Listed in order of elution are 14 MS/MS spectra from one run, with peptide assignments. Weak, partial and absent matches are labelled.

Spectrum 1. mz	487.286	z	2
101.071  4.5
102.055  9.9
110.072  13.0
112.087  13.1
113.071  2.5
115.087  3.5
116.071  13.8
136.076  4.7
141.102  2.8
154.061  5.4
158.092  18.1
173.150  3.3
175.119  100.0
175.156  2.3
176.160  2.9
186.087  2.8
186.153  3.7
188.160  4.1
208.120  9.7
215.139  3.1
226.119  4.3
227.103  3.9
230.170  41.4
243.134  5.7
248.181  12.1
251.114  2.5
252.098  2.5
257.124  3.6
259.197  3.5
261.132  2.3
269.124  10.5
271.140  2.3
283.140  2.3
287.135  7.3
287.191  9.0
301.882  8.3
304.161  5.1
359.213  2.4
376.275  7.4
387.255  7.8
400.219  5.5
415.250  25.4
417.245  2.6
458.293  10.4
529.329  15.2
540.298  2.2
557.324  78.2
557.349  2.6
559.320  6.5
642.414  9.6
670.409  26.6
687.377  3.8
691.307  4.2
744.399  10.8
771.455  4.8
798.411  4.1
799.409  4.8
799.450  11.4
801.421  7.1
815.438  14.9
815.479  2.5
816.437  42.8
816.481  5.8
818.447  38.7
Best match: (tmt)-GQAALER - 0.90
Identified fragments: imm. Q at 101.071 | imm. E at 102.055 | imm. R-NH3 at 112.087 | y_1-NH3 at 158.092 | y_1 at 175.119 | internal LE-CO at 215.139 | intact tag at 230.170 | internal LE at 243.134 | a_1 at 259.197 | internal QAA at 271.140 | y_2-NH3 at 287.135 | b_1 at 287.191 | y_2 at 304.161 | a_2 at 387.255 | y_3-NH3 at 400.219 | b_2 at 415.250 | y_3 at 417.245 | a_3 at 458.293 | a_4 at 529.329 | b_4-NH3 at 540.298 | b_4 at 557.324 | y_5 at 559.320 | a_5 at 642.414 | b_5 at 670.409 | y_6 at 687.377 | a_6 at 771.455 | b_6 at 799.450

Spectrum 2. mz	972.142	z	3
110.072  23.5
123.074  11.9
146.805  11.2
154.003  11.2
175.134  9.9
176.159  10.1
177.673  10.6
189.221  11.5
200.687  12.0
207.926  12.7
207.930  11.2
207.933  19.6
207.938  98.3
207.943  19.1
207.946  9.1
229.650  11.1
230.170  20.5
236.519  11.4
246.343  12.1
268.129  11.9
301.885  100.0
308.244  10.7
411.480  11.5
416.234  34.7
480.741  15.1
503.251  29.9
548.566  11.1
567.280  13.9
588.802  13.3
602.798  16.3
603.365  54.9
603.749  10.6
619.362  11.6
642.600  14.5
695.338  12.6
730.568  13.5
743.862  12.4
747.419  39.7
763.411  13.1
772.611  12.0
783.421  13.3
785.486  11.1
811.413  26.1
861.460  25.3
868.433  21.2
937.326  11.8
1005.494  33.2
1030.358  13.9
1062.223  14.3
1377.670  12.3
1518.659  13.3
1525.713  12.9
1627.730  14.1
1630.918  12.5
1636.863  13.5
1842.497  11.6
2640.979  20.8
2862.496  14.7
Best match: (tmt)-GEP(ox)GPQGHAGAQGPP(ox)GP(ox)P(ox)GNNGSP(ox)GGK(tmt) - 0.35
Identified fragments: imm. H at 110.072 | intact tag at 230.170 | internal P(ox)GP at 268.129 | b_2 at 416.234 | b_8++ at 503.251 | b_10++ at 567.280 | b_11++ at 602.798 | y_4 at 603.365 | b_13++ at 695.338 | b_14++ at 743.862 | y_6 at 747.419 | a_6 at 783.421 | b_6 at 811.413 | y_7 at 861.460 | b_7 at 868.433 | b_8 at 1005.494

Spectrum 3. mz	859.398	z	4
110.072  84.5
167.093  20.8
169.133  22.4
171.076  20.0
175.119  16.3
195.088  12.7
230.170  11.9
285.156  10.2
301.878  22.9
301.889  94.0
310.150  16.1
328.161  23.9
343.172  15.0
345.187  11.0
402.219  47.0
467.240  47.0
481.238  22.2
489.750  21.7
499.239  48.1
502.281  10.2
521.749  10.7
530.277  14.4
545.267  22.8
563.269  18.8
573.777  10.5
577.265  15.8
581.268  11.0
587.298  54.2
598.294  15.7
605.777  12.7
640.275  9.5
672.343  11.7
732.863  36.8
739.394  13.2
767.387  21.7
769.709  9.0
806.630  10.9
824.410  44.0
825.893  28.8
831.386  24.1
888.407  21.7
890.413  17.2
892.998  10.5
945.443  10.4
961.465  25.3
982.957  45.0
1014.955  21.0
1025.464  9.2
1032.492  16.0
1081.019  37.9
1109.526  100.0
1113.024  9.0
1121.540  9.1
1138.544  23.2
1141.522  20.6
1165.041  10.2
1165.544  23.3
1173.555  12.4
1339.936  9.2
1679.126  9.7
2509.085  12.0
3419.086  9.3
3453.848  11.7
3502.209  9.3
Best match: (tmt)-GDQGPM(ox)GHQGPVGQEGEP(ox)GRP(ox)GSP(ox)GLP(ox)GM(ox)P(ox)GR - 0.20; else (tmt)-GDQGP(ox)MGHQGPVGQEGEP(ox)GRP(ox)GSP(ox)GLP(ox)GM(ox)P(ox)GR - 0.15
The peaks do not settle the modification site.
Identified fragments for the first candidate: imm. H at 110.072 | y_1 at 175.119 | intact tag at 230.170 | internal VGQ at 285.156 | y_3-NH3 at 328.161 | y_3 at 345.187 | b_2 at 402.219 | a_3 at 502.281 | b_3 at 530.277 | b_9++ at 577.265 | b_4 at 587.298 | y_6-CH4SO at 598.294 | b_10++ at 605.777 | b_6-CH4SO at 767.387 | b_7-CH4SO at 824.410 | b_6 at 831.386 | b_7 at 888.407 | y_9 at 945.443 | b_8-CH4SO at 961.465 | y_20-CH4SO++ at 982.957 | y_20++ at 1014.955 | b_8 at 1025.464 | y_22-CH4SO++ at 1081.019 | y_23-CH4SO++ at 1109.526 | y_22++ at 1113.024 | y_12-CH4SO at 1138.544 | y_23++ at 1141.522

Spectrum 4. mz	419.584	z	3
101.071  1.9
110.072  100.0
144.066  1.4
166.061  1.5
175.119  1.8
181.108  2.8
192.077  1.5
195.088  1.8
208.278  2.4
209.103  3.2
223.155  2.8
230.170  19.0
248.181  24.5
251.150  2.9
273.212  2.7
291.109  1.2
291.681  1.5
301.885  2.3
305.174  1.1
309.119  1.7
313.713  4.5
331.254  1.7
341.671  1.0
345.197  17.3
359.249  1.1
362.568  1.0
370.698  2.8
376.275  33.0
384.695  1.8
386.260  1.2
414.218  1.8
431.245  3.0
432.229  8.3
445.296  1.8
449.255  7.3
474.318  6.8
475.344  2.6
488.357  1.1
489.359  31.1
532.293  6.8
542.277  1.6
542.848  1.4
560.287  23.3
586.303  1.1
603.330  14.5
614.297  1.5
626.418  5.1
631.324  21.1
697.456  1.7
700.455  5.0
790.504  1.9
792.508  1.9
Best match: (tmt)-N(deam)SQAHLK(tmt) - 0.99
Identified fragments: imm. Q at 101.071 | imm. H at 110.072 | internal AH-CO at 181.108 | internal AH at 209.103 | internal HL-CO at 223.155 | intact tag at 230.170 | internal HL at 251.150 | y_3++ at 313.713 | b_1 at 345.197 | y_1-NH3 at 359.249 | y_1 at 376.275 | b_5++ at 384.695 | b_2-H2O at 414.218 | b_2 at 432.229 | y_2 at 489.359 | a_3 at 532.293 | b_3-H2O at 542.277 | b_3 at 560.287 | a_4 at 603.330 | b_4-NH3 at 614.297 | y_3 at 626.418 | b_4 at 631.324 | y_4 at 697.456

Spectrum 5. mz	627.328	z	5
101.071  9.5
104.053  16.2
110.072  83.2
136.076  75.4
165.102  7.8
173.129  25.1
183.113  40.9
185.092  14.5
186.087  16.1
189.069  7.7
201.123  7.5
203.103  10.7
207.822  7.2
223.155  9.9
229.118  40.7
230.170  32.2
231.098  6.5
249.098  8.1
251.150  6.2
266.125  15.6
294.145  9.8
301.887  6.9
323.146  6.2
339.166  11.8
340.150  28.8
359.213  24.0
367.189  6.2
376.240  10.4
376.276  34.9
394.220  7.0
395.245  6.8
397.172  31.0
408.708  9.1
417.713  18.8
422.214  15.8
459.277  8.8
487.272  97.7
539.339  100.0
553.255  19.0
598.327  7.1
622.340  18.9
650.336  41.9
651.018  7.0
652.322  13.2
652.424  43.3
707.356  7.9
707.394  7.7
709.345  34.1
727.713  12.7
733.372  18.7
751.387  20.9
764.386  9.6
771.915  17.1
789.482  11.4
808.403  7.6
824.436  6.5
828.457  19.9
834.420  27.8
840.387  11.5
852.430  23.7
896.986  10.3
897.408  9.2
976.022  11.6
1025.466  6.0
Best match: (tmt)-EQYTTVTEGTHIERPENQHIYK(tmt) picked at isotope +1 - 0.99
Identified fragments: imm. Q at 101.071 | imm. H at 110.072 | imm. Y at 136.076 | internal TV-CO at 173.129 | internal TV-H2O at 183.113 | internal TT-H2O at 185.092 | internal TV at 201.123 | internal TT at 203.103 | internal HI-CO at 223.155 | intact tag at 230.170 | internal TE at 231.098 | internal HI at 251.150 | internal QH at 266.125 | b_1 at 359.213 | y_1 at 376.276 | y_4++ at 395.245 | y_5++ at 459.277 | b_2 at 487.272 | y_2 at 539.339 | y_12+++ at 598.327 | a_3 at 622.340 | b_3 at 650.336 | y_14+++ at 651.018 | y_3 at 652.424 | y_9++ at 707.394 | y_16+++ at 727.713 | b_4-H2O at 733.372 | b_4 at 751.387 | y_10++ at 771.915 | y_4 at 789.482 | a_5 at 824.436 | y_11++ at 828.457 | b_5-H2O at 834.420 | b_5 at 852.430 | y_12++ at 896.986 | y_14++ at 976.022

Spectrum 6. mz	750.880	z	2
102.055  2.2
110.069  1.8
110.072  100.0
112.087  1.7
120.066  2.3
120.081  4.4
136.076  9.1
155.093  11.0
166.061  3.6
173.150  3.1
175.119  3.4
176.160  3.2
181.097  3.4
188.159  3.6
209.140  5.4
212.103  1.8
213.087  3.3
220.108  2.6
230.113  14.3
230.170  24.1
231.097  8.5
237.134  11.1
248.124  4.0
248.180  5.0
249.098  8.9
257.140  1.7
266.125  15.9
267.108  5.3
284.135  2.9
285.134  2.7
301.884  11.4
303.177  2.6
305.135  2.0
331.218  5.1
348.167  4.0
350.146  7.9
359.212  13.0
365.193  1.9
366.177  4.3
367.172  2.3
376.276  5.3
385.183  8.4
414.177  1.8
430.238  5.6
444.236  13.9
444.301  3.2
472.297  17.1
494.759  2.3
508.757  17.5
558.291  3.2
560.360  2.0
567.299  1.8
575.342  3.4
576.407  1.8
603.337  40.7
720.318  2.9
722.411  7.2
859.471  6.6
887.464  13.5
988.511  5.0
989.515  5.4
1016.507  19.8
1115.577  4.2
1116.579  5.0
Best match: (tmt)-ELMFHEVHQT picked at isotope +1 - 0.99
Identified fragments: y_1-H2O at 102.055 | imm. H at 110.072 | y_1 at 120.066 | imm. F at 120.081 | internal VH-CO at 209.140 | y_2-H2O at 230.113 | intact tag at 230.170 | y_2-NH3 at 231.097 | internal VH at 237.134 | y_2 at 248.124 | internal HE-H2O at 249.098 | internal FH-CO at 257.140 | internal HQ at 266.125 | internal HE at 267.108 | internal FH at 285.134 | a_1 at 331.218 | internal HEV-H2O at 348.167 | b_1 at 359.212 | internal VHQ at 365.193 | internal HEV at 366.177 | y_3-H2O at 367.172 | y_3 at 385.183 | internal FHE at 414.177 | b_5++ at 444.236 | a_2 at 444.301 | b_2 at 472.297 | b_6++ at 508.757 | b_7++ at 558.291 | a_3 at 575.342 | b_3 at 603.337 | a_5 at 859.471 | b_5 at 887.464 | a_6 at 988.511 | a_6 iso1 at 989.515 | b_6 at 1016.507 | b_7 at 1115.577 | b_7 iso1 at 1116.579

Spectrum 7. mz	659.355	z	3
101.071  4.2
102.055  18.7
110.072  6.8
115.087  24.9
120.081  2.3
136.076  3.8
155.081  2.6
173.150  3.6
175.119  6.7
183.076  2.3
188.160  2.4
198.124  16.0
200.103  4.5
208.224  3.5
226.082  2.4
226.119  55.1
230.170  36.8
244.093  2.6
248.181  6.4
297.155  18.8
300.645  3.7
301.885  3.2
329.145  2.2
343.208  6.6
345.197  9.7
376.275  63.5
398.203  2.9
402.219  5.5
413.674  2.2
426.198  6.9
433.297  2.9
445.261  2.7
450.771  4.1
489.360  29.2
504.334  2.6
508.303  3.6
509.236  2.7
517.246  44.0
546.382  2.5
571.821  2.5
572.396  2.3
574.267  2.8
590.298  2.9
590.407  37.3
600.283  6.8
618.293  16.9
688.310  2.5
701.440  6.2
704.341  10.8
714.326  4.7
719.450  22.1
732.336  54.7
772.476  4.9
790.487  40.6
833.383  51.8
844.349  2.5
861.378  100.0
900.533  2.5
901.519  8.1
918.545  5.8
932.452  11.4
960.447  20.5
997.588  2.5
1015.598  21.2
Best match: (tmt)-DGDTNEVPQAETLK(tmt) picked at isotope +1 - 0.99
Identified fragments: imm. Q at 101.071 | imm. E at 102.055 | internal PQ-CO at 198.124 | internal QA at 200.103 | internal NE-H2O at 226.082 | internal PQ at 226.119 | intact tag at 230.170 | internal NE at 244.093 | internal PQA at 297.155 | internal QAE at 329.145 | b_1 at 345.197 | y_1 at 376.275 | b_2 at 402.219 | internal PQAE at 426.198 | y_6-H2O++ at 450.771 | y_2 at 489.360 | y_7++ at 508.303 | b_3 at 517.246 | y_3-H2O at 572.396 | a_4 at 590.298 | y_3 at 590.407 | b_4-H2O at 600.283 | b_4 at 618.293 | y_4-H2O at 701.440 | a_5 at 704.341 | b_5-H2O at 714.326 | y_4 at 719.450 | b_5 at 732.336 | y_5-H2O at 772.476 | y_5 at 790.487 | a_6 at 833.383 | b_6-NH3 at 844.349 | b_6 at 861.378 | y_6-H2O at 900.533 | y_6-NH3 at 901.519 | y_6 at 918.545 | a_7 at 932.452 | b_7 at 960.447 | y_7-H2O at 997.588 | y_7 at 1015.598

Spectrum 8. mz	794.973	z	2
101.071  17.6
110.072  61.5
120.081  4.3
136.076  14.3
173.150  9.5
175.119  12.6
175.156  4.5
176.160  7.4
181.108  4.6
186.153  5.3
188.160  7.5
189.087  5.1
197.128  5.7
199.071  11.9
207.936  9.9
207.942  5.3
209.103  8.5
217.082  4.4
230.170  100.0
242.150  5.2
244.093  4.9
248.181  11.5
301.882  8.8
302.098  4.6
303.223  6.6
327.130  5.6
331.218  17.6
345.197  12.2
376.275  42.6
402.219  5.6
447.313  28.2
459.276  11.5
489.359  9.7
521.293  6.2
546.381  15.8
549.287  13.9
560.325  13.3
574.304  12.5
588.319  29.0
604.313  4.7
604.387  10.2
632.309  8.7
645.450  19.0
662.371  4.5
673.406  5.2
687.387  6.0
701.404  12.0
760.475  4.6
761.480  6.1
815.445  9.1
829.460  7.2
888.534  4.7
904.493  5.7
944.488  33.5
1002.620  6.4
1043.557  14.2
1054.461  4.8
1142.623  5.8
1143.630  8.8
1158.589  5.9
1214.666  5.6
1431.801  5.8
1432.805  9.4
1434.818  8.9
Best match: (tmt)-TQELQDVVAK(tmt) - 0.99
Identified fragments: imm. Q at 101.071 | intact tag at 230.170 | a_1 at 303.223 | b_1 at 331.218 | y_1 at 376.275 | y_2 at 447.313 | b_2 at 459.276 | y_3 at 546.381 | a_3 at 560.325 | b_3 at 588.319 | y_4 at 645.450 | a_4 at 673.406 | b_4 at 701.404 | y_5 at 760.475 | b_5 at 829.460 | y_6 at 888.534 | b_6 at 944.488 | b_7 at 1043.557 | b_8 at 1142.623

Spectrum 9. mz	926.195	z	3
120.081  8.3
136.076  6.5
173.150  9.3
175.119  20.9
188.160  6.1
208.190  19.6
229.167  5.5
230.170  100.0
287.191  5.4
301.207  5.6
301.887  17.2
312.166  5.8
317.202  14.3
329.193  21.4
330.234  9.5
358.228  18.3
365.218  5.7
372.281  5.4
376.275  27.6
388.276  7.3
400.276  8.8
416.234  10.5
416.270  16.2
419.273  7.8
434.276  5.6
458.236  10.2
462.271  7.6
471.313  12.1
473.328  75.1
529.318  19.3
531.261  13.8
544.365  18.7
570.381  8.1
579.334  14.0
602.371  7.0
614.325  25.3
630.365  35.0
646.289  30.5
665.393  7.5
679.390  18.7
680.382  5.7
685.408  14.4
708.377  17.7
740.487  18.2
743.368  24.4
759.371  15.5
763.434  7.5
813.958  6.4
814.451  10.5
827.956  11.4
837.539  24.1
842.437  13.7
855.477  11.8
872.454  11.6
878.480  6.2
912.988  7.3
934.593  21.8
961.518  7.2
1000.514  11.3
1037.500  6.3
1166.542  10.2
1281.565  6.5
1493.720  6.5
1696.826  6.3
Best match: (tmt)-ADDDIIQK(tmt)PAETSPPPVAPK(tmt) - 0.99
Identified fragments: intact tag at 230.170 | b_1 at 301.207 | internal PPVA at 365.218 | y_1 at 376.275 | b_2 at 416.234 | y_6++ at 419.273 | internal PPPVA at 462.271 | y_2 at 473.328 | b_3 at 531.261 | y_3 at 544.365 | b_4 at 646.289 | b_8++ at 679.390 | y_5 at 740.487 | b_5 at 759.371 | b_10++ at 763.434 | b_11++ at 827.956 | y_6 at 837.539 | b_6 at 872.454 | b_12++ at 878.480 | b_13-H2O++ at 912.988 | y_7 at 934.593 | b_14-H2O++ at 961.518 | b_7 at 1000.514

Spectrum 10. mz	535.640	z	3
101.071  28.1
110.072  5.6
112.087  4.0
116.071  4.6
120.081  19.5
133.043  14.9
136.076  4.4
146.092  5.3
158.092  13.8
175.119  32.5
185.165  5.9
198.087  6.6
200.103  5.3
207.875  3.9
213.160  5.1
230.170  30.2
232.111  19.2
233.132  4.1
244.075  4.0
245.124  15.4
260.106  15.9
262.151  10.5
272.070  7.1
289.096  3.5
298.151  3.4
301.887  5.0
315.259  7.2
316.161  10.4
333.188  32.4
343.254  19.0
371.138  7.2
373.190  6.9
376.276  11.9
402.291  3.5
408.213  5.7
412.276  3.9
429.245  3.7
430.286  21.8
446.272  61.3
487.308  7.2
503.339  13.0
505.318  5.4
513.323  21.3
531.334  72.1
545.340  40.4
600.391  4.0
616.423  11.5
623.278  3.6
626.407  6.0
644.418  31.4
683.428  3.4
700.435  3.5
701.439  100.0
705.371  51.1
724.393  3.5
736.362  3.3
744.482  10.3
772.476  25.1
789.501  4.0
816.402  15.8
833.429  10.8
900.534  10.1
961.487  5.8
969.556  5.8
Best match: (tmt)-LSTLGAQC(cam)VIASR - 0.99
Identified fragments: imm. Q at 101.071 | imm. R-NH3 at 112.087 | imm. C(cam) at 133.043 | y_1-NH3 at 158.092 | y_1 at 175.119 | internal VI-CO at 185.165 | internal AQ at 200.103 | internal VI at 213.160 | intact tag at 230.170 | internal C(cam)V-CO at 232.111 | y_2-NH3 at 245.124 | internal C(cam)V at 260.106 | y_2 at 262.151 | internal QC(cam) at 289.096 | a_1 at 315.259 | y_3-NH3 at 316.161 | y_3 at 333.188 | b_1 at 343.254 | internal C(cam)VI at 373.190 | a_2 at 402.291 | y_7-H2O++ at 408.213 | b_2-H2O at 412.276 | y_4-NH3 at 429.245 | b_2 at 430.286 | y_4 at 446.272 | a_3 at 503.339 | b_3-H2O at 513.323 | b_3 at 531.334 | y_5 at 545.340 | a_4 at 616.423 | b_4-H2O at 626.407 | b_4 at 644.418 | b_5-H2O at 683.428 | b_5 at 701.439 | y_6 at 705.371 | a_6 at 744.482 | b_6 at 772.476 | y_7-NH3 at 816.402 | y_7 at 833.429 | b_7 at 900.534 | y_9 at 961.487

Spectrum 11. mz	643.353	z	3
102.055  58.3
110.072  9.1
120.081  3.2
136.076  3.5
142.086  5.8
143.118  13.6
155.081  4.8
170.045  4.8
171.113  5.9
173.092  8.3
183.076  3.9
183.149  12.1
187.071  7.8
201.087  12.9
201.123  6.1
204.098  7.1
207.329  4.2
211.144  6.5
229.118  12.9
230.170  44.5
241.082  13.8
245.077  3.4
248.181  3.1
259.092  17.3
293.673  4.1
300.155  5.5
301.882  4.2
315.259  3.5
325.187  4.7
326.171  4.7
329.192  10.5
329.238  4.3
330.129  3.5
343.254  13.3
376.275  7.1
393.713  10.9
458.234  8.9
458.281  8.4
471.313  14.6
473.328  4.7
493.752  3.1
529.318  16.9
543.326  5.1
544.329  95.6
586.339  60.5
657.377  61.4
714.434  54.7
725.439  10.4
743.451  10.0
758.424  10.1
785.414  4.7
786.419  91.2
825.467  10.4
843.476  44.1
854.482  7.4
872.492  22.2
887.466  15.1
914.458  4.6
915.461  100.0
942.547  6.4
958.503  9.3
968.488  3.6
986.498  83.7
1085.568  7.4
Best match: (tmt)-LQDAEEAVEAVN(-nh3)AK(tmt) - 0.75
Identified fragments: imm. E at 102.055 | internal AV-CO at 143.118 | internal AV at 171.113 | internal AE-CO at 173.092 | internal AE-H2O at 183.076 | internal DA at 187.071 | internal AE at 201.087 | internal VE-CO at 201.123 | internal VE at 229.118 | intact tag at 230.170 | internal EE-H2O at 241.082 | internal EE at 259.092 | internal EAV at 300.155 | a_1 at 315.259 | internal AEE at 330.129 | b_1 at 343.254 | y_1 at 376.275 | b_2 at 471.313 | y_3 at 544.329 | b_3 at 586.339 | b_4 at 657.377 | y_5 at 714.434 | a_5 at 758.424 | b_5 at 786.419 | y_6-H2O at 825.467 | y_6 at 843.476 | a_6 at 887.466 | b_6 at 915.461 | y_7 at 942.547 | a_7 at 958.503 | b_7-H2O at 968.488 | b_7 at 986.498 | b_8 at 1085.568

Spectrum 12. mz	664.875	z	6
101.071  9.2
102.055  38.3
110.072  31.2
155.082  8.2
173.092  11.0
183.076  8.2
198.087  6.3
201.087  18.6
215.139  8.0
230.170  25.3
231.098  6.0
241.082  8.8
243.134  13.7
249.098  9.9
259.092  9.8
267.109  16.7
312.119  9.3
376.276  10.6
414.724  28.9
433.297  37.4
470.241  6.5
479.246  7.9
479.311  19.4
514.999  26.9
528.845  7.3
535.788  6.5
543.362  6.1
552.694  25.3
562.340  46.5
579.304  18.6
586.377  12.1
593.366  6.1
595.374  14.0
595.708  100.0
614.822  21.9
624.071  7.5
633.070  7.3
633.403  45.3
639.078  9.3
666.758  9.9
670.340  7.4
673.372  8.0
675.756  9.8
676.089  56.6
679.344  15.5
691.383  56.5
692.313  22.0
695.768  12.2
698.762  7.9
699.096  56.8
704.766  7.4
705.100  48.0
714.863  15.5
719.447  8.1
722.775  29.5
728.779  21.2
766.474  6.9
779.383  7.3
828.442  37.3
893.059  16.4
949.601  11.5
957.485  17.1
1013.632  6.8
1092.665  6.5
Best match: (tmt)-K(tmt)QLEVEK(tmt)LELQSALEEAEASLEHEEGK(tmt) picked at isotope +1 - 0.99
Identified fragments: imm. Q at 101.071 | imm. E at 102.055 | imm. H at 110.072 | internal EA-CO at 173.092 | internal EA-H2O at 183.076 | internal EA at 201.087 | internal LE-CO at 215.139 | intact tag at 230.170 | internal EE-CO at 231.098 | internal EE-H2O at 241.082 | internal LE at 243.134 | internal EH-H2O at 249.098 | internal EE at 259.092 | internal EH at 267.109 | y_1 at 376.276 | y_5++ at 414.724 | y_2 at 433.297 | y_6-H2O++ at 470.241 | y_6++ at 479.246 | b_4++ at 479.311 | b_7+++ at 514.999 | b_5++ at 528.845 | y_7++ at 535.788 | b_8+++ at 552.694 | y_3 at 562.340 | y_8++ at 579.304 | internal VEK(tmt) at 586.377 | b_6++ at 593.366 | b_9+++ at 595.708 | y_9++ at 614.822 | b_10+++ at 633.403 | y_10-H2O++ at 670.340 | y_4-H2O at 673.372 | b_11+++ at 676.089 | y_10++ at 679.344 | y_4 at 691.383 | b_12+++ at 705.100 | y_11++ at 714.863 | b_13+++ at 728.779 | b_14+++ at 766.474 | y_12++ at 779.383 | y_5 at 828.442 | b_9++ at 893.059 | b_10++ at 949.601 | y_6 at 957.485 | b_11++ at 1013.632 | b_13++ at 1092.665

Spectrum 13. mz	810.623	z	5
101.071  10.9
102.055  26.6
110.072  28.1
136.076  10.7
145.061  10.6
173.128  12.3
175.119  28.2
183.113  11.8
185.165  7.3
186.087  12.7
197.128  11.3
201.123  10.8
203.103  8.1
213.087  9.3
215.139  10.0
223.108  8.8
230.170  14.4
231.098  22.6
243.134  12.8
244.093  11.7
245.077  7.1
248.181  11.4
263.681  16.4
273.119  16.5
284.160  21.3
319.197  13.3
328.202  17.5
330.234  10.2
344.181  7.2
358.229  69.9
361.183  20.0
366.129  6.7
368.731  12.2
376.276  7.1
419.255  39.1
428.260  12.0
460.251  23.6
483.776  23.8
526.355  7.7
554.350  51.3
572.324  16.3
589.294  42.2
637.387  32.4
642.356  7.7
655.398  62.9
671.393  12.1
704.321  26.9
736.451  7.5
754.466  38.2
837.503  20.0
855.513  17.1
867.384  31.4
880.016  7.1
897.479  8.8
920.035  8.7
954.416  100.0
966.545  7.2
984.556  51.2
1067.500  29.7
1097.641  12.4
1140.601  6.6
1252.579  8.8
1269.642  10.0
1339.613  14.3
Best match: (tmt)-QPVTVTELVDSGILRPSTVNELESGQISYDEVGER picked at isotope +3 - 0.85; else (tmt)-QPVTVTELVDSGILRPSTVN(deam)ELESGQISYDEVGER picked at isotope +2 - 0.10
Either deamidation, or the instrument picked a heavier isotope.
Identified fragments for the first candidate: imm. Q at 101.071 | imm. E at 102.055 | imm. Y at 136.076 | internal SG at 145.061 | internal VT-CO at 173.128 | y_1 at 175.119 | internal VT-H2O at 183.113 | internal GQ at 186.087 | internal PV at 197.128 | internal VT at 201.123 | internal TE-CO at 203.103 | internal TE-H2O at 213.087 | internal EL-CO at 215.139 | intact tag at 230.170 | internal TE at 231.098 | internal EL at 243.134 | internal NE at 244.093 | internal DE at 245.077 | internal SGQ at 273.119 | a_1 at 330.234 | internal TEL at 344.181 | b_1 at 358.229 | y_3 at 361.183 | internal SYD at 366.129 | y_4 at 460.251 | a_3 at 526.355 | b_3 at 554.350 | y_5 at 589.294 | b_4-H2O at 637.387 | b_4 at 655.398 | y_6 at 704.321 | b_5-H2O at 736.451 | b_5 at 754.466 | b_6-H2O at 837.503 | b_6 at 855.513 | y_7 at 867.384 | y_8 at 954.416 | b_7-H2O at 966.545 | b_7 at 984.556 | y_9 at 1067.500 | b_8 at 1097.641 | y_11 at 1252.579 | y_12 at 1339.613

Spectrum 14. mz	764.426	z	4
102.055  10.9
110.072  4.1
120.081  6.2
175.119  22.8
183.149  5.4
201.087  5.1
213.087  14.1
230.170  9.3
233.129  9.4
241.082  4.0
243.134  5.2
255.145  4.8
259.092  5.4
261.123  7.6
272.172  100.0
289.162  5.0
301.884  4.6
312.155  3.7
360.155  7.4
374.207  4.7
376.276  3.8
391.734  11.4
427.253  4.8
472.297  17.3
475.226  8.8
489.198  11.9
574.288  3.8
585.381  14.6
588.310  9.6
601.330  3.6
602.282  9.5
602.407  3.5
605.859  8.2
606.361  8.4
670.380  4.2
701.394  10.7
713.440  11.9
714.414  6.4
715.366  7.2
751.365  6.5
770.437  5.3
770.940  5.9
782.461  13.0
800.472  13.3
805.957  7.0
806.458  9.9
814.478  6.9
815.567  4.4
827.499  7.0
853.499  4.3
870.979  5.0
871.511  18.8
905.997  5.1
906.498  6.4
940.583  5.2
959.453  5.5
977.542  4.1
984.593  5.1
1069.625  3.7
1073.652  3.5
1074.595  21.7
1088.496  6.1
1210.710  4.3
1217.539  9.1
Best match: (tmt)-LELQSALEEAEASLEHEEGK(tmt)ILR picked at isotope +2 - 0.99
Identified fragments: imm. E at 102.055 | imm. H at 110.072 | y_1 at 175.119 | intact tag at 230.170 | b_2 at 472.297 | b_3 at 585.381 | y_8++ at 605.859 | y_8++ iso1 at 606.361 | y_9++ at 670.380 | b_4 at 713.440 | y_11++ at 770.437 | y_11++ iso1 at 770.940 | b_5-H2O at 782.461 | b_5 at 800.472 | y_12++ at 805.957 | y_12++ iso1 at 806.458 | y_5 at 815.567 | b_6-H2O at 853.499 | b_6 at 871.511 | y_14++ at 905.997 | y_14++ iso1 at 906.498 | b_7 at 984.593 | y_7 at 1073.652 | y_8 at 1210.710

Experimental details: Organism: Mus musculus. Recorded for this sample: material: heart; mixed conditions: sexes and strains or genotypes in one TMT set; fraction: 3. Enzymatic digestion was performed using trypsin. Fragmentation was carried out by HCD, with Q Exactive HF as the instrument.